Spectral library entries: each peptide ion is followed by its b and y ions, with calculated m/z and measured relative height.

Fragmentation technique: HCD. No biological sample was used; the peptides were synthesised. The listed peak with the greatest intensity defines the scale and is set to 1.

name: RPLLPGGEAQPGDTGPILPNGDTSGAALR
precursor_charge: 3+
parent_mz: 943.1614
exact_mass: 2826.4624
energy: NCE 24
MZ: [175.119, 254.161, 359.240, 410.737, 446.256, 480.329, 510.285, 529.765, 574.331, 586.307, 644.836, 675.378, 691.375, 695.360, 719.886, 723.870, 770.410, 772.397, 790.405, 820.468, 828.939, 847.427, 885.481, 891.505, 904.961, 961.470, 968.990, 1019.563, 1058.522, 1171.607, 1173.637, 1174.578, 1288.664, 1381.743, 1389.712, 1438.765, 1446.734, 1656.870, 1769.954, 1808.914]
y: [0.010, 0.010, 0.020, 0.020, 0.010, 0.100, 0.040, 0.300, 0.020, 0.100, 0.020, 0.040, 0.130, 0.040, 0.050, 0.100, 0.020, 0.080, 0.010, 0.040, 0.310, 0.040, 0.420, 0.050, 0.310, 0.040, 0.010, 0.460, 1.000, 0.150, 0.020, 0.030, 0.050, 0.070, 0.060, 0.040, 0.100, 0.020, 0.060, 0.020]
annotation: ["y1", "b2", "y3", "b8++", "b9++", "b4", "b10++", "y11++", "y6", "y12++", "b13++", "y7", "y14++", "b14++", "y15++", "b15++", "y16++", "b16++", "y8", "b8", "b17++", "y9", "b18++", "b9", "y19++", "y10", "y20++", "b10", "y11", "y12", "b12", "y25++", "b13", "y14", "b14", "y15", "b15", "b17", "b18", "y19"]

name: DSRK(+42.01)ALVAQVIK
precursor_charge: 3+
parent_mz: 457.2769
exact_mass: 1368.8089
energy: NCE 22
MZ: [147.113, 260.197, 265.140, 279.684, 300.659, 329.218, 357.201, 359.265, 385.760, 406.735, 442.253, 487.324, 506.283, 529.273, 555.817, 558.361, 584.382, 600.310, 612.359, 657.429, 713.394, 770.513, 812.462]
y: [0.070, 0.060, 0.030, 0.060, 0.380, 0.190, 0.580, 0.040, 0.050, 0.240, 0.030, 0.130, 0.040, 0.060, 0.070, 1.000, 0.020, 0.480, 0.020, 0.890, 0.520, 0.210, 0.060]
annotation: ["y1", "y2", "b4++", "y5++", "b5++", "y6++", "b6++", "y3", "y7++", "b7++", "b8++", "y4", "b9++", "b4", "b10++", "y5", "y10++", "b5", "b11++", "y6", "b6", "y7", "b7"]

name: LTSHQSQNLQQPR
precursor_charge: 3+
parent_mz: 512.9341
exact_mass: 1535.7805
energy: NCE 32
MZ: [175.119, 215.139, 264.648, 272.172, 321.190, 327.664, 391.693, 400.230, 439.230, 448.715, 505.257, 528.289, 567.289, 618.316, 641.373, 654.321, 661.832, 712.355, 755.416, 782.379, 883.474, 896.422, 970.506, 1009.506, 1098.565]
y: [0.090, 0.120, 0.010, 0.350, 0.030, 0.020, 0.040, 0.430, 0.050, 0.130, 0.070, 1.000, 0.090, 0.080, 0.290, 0.090, 0.080, 0.100, 0.290, 0.120, 0.020, 0.260, 0.070, 0.040, 0.060]
annotation: ["y1", "b2", "y4++", "y2", "y5++", "b6++", "b7++", "y3", "b4", "b8++", "b9++", "y4", "b5", "y10++", "y5", "b6", "y11++", "y12++", "y6", "b7", "y7", "b8", "y8", "b9", "y9"]

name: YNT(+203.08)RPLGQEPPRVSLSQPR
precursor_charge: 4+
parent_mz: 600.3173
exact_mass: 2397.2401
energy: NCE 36
MZ: [175.119, 272.172, 278.114, 471.778, 554.309, 567.283, 568.830, 600.346, 633.352, 687.378, 725.892, 782.434, 786.447, 830.960]
y: [0.040, 0.020, 0.060, 0.020, 0.020, 0.010, 1.000, 0.230, 0.010, 0.020, 0.040, 0.040, 0.080, 0.410]
annotation: ["y1", "y2", "b2", "y8++", "y15+++", "b8++", "y10++", "y5", "y11++", "y6", "y13++", "y14++", "y7", "y15++"]

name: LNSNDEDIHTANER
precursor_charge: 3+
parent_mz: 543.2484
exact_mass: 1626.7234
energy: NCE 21
MZ: [228.134, 315.166, 364.178, 420.720, 478.233, 489.242, 542.755, 590.289, 600.268, 657.289, 700.805, 727.348, 757.827, 788.306]
y: [0.260, 0.030, 0.030, 0.150, 0.040, 0.010, 0.100, 0.040, 0.120, 0.130, 1.000, 0.020, 0.330, 0.030]
annotation: ["b2", "b3", "y6++", "y7++", "y8++", "y4", "y9++", "y5", "y10++", "y11++", "y12++", "y6", "y13++", "b7"]

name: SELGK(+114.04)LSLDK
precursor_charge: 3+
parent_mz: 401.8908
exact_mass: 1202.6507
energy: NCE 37
MZ: [147.113, 217.082, 262.140, 375.224, 409.243, 462.256, 575.340, 817.478, 874.499]
y: [0.630, 1.000, 0.900, 0.340, 0.070, 0.990, 0.690, 0.280, 0.190]
annotation: ["y1", "b2", "y2", "y3", "y6++", "y4", "y5", "y6", "y7"]

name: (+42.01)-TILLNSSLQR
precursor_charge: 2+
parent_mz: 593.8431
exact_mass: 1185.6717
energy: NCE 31
MZ: [175.119, 257.150, 303.178, 370.234, 409.230, 416.262, 465.772, 483.318, 503.294, 522.314, 590.326, 684.393, 704.369, 817.453, 930.537, 1043.621]
y: [0.110, 0.290, 0.070, 0.660, 0.020, 0.050, 0.020, 0.100, 0.130, 0.010, 0.250, 0.030, 1.000, 0.760, 0.230, 0.010]
annotation: ["y1", "b2", "y2", "b3", "y7++", "y3", "y8++", "b4", "y4", "y9++", "y5", "b6", "y6", "y7", "y8", "y9"]

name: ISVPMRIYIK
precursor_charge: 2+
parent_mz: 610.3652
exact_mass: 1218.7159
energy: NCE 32
MZ: [147.113, 201.123, 260.197, 300.192, 399.239, 423.260, 460.773, 480.770, 510.307, 553.823, 684.386, 692.445, 797.470, 823.486, 920.539, 960.534, 1019.607, 1073.618, 1106.639]
y: [0.240, 0.310, 0.080, 0.010, 0.010, 0.030, 0.470, 0.020, 0.180, 0.110, 0.030, 0.010, 0.040, 0.030, 1.000, 0.160, 0.110, 0.130, 0.210]
annotation: ["y1", "b2", "y2", "b3", "b7++", "y3", "y7++", "b8++", "y8++", "y9++", "b6", "y5", "b7", "y6", "y7", "b8", "y8", "b9", "y9"]

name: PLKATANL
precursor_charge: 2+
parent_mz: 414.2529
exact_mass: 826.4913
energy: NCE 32
MZ: [132.102, 211.144, 246.145, 291.684, 339.239, 348.706, 410.276, 511.324, 582.361, 617.362, 696.404, 730.446]
y: [1.000, 0.350, 0.300, 0.100, 0.350, 0.150, 0.430, 0.180, 0.580, 0.550, 0.380, 0.360]
annotation: ["y1", "b2", "y2", "b6++", "b3", "b7++", "b4", "b5", "b6", "y6", "b7", "y7"]

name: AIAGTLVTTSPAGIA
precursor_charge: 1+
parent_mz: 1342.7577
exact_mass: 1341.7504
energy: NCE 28
MZ: [414.235, 428.250, 515.282, 527.319, 626.387, 717.378, 727.435, 828.483, 915.515]
y: [0.320, 1.000, 0.490, 0.420, 0.570, 0.290, 0.490, 0.190, 0.230]
annotation: ["b5", "y5", "y6", "b6", "b7", "y8", "b8", "b9", "b10"]